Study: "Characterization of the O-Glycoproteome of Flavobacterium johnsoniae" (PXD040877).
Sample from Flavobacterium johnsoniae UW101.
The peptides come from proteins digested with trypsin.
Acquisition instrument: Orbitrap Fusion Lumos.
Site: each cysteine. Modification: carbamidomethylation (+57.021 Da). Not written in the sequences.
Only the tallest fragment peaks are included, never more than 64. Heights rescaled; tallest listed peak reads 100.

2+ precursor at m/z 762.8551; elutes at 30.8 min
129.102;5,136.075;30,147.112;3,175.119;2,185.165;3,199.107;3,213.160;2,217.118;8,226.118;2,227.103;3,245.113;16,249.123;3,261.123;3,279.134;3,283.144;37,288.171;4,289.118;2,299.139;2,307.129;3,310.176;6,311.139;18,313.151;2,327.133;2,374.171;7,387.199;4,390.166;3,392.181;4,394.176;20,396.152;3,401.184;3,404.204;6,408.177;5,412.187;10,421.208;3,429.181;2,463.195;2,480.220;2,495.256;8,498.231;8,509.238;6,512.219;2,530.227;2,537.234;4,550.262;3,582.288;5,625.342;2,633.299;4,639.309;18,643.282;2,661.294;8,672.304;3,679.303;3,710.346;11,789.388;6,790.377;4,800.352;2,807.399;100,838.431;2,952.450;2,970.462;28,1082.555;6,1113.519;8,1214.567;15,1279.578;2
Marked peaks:
- 147.112: y1
- 310.176: y2
- 495.256: y4
- 582.288: y5
- 639.309: y6
- 710.346: y7
- 807.399: y8
- 404.204: y8^2
- 970.462: y9
- 1113.519: y10
- 1214.567: y11
- 311.139: b2
- 412.187: b3
- 129.102: y1-H2O
- 421.208: y3-NH3
- 789.388: y8-H2O
- 790.377: y8-NH3
- 952.450: y9-H2O
- 394.176: b3-H2O
- 537.234: b4-H2O
- 283.144: a2
- 217.118: int(TE(me)-CO)
- 226.118: int(PAG)
- 227.103: int(TE(me)-H2O)
- 245.113: int(TE(me))
- 249.123: int(FT)
- 261.123: int(YP)
- 279.134: int(E(me)Y-CO)
- 289.118: int(E(me)Y-H2O)
- 307.129: int(E(me)Y)
- 313.151: int(PAGS)
- 374.171: int(FTE(me)-H2O)
- 390.166: int(TE(me)Y-H2O)
- 392.181: int(FTE(me))
- 408.177: int(TE(me)Y)
- 498.231: int(PAGSGQ)
- 136.075: Y immonium
Call: YFTE(me)YPAGSGQYK (prob. 90%)
Formula: C72H97N15O22; Calculated mass: 1523.6933 Da; Cleavages seen: 10 of 12; Measured neutral mass: 1523.696 Da; Residues whose order the peaks leave open: Y1-F2, G10-Q11